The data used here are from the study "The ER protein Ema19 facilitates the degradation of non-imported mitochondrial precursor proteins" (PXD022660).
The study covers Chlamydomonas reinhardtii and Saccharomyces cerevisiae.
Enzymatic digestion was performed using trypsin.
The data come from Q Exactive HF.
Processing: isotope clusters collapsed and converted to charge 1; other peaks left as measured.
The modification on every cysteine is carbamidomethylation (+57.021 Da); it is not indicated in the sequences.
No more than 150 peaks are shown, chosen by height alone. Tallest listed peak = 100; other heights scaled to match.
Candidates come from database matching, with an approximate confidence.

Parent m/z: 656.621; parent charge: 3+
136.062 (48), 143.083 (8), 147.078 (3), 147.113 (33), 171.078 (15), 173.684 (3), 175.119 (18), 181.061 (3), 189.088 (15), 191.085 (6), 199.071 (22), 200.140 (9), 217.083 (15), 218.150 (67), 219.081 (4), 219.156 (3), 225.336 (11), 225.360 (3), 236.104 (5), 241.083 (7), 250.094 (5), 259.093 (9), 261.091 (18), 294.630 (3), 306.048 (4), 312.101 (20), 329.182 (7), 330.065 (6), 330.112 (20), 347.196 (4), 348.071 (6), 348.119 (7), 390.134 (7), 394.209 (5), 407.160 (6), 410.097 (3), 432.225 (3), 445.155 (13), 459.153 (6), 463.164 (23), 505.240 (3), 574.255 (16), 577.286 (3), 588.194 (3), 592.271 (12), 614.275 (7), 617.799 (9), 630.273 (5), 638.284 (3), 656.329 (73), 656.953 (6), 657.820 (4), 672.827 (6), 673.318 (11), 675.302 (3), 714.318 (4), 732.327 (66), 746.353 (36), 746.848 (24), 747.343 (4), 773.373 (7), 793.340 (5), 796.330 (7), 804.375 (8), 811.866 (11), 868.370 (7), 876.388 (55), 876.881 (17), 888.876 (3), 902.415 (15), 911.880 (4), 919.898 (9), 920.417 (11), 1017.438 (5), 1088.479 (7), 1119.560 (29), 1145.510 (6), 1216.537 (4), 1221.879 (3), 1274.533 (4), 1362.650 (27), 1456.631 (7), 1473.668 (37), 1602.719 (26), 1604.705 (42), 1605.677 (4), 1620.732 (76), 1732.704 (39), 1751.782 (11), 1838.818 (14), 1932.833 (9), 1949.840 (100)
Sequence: ESMEEQDKERETEEAK (99%)
Mods: none
Intensity explained: 49%
Bonds covered: 11 of 15
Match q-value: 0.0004
Protein match: Nucleolar complex protein 2 (NOC2, P39744)
Location: 676-691
Ions assigned: y1 = 147.113 | y2 = 218.150 | y3 = 347.196 | y5 = 577.286 | y9 = 1119.560 | y10^2+ = 617.799 | y11 = 1362.650 | y12^2+ = 746.353 | y13 = 1620.732 | y14 = 1751.782 | y14^2+ = 876.388 | y15 = 1838.818 | y15^2+ = 919.898 | b2 = 217.083 | b3 = 348.119 | y2-H2O = 200.140 | y3-H2O = 329.182 | y11-H2O^2+ = 672.827 | y11-NH3^2+ = 673.318 | y12-H2O = 1473.668 | y13-H2O = 1602.719 | b2-H2O = 199.071 | b3-H2O = 330.112 | b4-H2O = 459.153 | b5-H2O = 588.194 | b14-H2O = 1732.704 | a2 = 189.088 | int SM-CO = 191.085 | int SM = 219.081 | int EE-H2O = 241.083 | int EE = 259.093 | int ME = 261.091 | int MEE = 390.134 | y2 iso1 = 219.156 | y12^2+ iso1 = 746.848 | y12^2+ iso2 = 747.343